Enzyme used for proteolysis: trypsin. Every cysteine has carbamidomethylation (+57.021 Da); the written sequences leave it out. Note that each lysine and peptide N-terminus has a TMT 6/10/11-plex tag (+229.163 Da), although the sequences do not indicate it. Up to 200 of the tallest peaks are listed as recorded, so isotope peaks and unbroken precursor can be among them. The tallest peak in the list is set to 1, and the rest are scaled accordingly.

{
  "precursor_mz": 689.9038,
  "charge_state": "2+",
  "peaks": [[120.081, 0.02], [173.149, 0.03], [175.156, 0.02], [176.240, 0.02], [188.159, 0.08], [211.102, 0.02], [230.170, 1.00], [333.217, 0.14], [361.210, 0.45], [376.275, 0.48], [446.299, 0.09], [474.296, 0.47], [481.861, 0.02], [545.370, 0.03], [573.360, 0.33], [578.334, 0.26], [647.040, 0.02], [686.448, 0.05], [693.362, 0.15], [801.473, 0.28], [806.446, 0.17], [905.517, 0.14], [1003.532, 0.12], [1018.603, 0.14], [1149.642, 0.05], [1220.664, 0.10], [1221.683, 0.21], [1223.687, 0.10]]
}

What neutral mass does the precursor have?
Result 1377.793 Da; calc: (m/z − 1.00728) × 2.

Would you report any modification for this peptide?
No modifications to list.

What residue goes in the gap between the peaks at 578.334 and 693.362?
Spacing 115.028 -> aspartate (D), residue mass 115.027.

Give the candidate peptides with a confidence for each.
{"MLVLDSDK": 0.99}

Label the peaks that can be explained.
- 230.170: intact tag
- 376.275: y(1)
- 474.296: b(2)
- 361.210: b(1)
- 573.360: b(3)
- 801.473: b(5)
- 578.334: y(3)
- 806.446: y(5)
- 693.362: y(4)
- 905.517: y(6)
- 333.217: a(1)
- 1018.603: y(7)
- 1003.532: b(7)
- 446.299: a(2)
- 686.448: b(4)
- 545.370: a(3)

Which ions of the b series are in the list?
b1, b2, b3, b4, b5 and b7.

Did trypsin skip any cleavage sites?
None were missed.

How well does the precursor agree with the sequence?
The theoretical value, m/z 689.9044, yields a relative error of -0.9 ppm.

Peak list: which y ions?
y1, y3, y4, y5, y6 and y7.